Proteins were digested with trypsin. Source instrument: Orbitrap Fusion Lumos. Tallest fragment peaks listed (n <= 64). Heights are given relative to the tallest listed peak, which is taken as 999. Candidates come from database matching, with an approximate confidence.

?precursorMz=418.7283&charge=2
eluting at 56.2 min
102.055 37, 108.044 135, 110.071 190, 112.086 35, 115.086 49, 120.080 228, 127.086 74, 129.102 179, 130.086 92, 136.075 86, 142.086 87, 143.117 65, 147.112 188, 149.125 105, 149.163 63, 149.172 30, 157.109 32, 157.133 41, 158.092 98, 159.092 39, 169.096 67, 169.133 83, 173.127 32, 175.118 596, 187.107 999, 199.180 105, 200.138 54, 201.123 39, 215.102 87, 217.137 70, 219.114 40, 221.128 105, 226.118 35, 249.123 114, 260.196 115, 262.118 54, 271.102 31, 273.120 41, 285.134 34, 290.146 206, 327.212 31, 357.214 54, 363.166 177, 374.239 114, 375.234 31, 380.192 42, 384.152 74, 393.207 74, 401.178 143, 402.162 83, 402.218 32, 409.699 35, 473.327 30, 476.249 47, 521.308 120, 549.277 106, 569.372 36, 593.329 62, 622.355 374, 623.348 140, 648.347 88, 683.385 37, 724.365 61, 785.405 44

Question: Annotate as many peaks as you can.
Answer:
120.080	immonium F
129.102	y1-H2O
130.086	y1-NH3
147.112	y1
187.107	a2
215.102	b2
260.196	y2
357.214	y3-NH3
363.166	int TFN
374.239	y3
476.249	int TFNL
521.308	y4
622.355	y5

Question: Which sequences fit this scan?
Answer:
#1 DVTFNLK (confidence 99%)

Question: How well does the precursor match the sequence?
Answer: Referenced to the computed m/z of 418.7293, the error is -2.3 ppm.

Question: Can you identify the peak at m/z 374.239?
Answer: The peak at m/z 374.239 is assigned to y3, which represents the last 3 residues (NLK), charge 1+.